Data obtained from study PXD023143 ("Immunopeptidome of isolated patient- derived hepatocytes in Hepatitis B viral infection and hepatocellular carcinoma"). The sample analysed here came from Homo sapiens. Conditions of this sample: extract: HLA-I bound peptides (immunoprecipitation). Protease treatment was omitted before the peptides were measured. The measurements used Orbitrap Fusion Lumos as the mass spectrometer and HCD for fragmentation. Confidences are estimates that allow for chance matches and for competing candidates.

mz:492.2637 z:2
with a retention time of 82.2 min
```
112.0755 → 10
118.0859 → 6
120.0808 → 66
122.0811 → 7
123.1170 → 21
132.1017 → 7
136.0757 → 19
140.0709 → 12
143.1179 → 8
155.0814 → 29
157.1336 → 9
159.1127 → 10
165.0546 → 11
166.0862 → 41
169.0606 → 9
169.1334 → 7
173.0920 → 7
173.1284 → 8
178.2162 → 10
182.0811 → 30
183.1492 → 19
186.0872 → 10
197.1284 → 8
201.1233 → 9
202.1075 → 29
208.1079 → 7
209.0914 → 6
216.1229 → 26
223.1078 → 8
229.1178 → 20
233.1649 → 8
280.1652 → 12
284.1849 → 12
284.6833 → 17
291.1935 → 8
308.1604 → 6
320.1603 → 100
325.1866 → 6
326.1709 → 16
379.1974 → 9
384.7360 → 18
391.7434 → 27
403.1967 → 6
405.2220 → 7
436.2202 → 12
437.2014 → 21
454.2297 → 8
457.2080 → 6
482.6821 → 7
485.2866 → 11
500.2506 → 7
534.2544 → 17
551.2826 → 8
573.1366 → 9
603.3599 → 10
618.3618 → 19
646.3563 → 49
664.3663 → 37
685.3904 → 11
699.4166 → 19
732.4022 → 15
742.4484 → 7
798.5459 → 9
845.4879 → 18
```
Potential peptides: {"QPVEPLPGF": "confident, 99%"}
Modified residues: none
Molecular formula: C47H70N10O13
Calculated monoisotopic mass: 982.5124 Da
Mass error: +0.5 ppm
Intensity explained: 40%
Bond coverage: 6 of 8
From protein: Translation factor GUF1, mitochondrial (GUF1, Q8N442)
Organism: Homo sapiens
Neutral mass: 982.513 Da
Assignments:
120.0808 → imm. F
166.0862 → y1
208.1079 → b2-H2O
209.0914 → b2-NH3
223.1078 → y2
308.1604 → b3-NH3
320.1603 → y3
325.1866 → b3
326.1709 → internal PVE
436.2202 → b4-H2O
437.2014 → b4-NH3
454.2297 → b4
534.2544 → b5-NH3
551.2826 → b5
646.3563 → b6-H2O
664.3663 → b6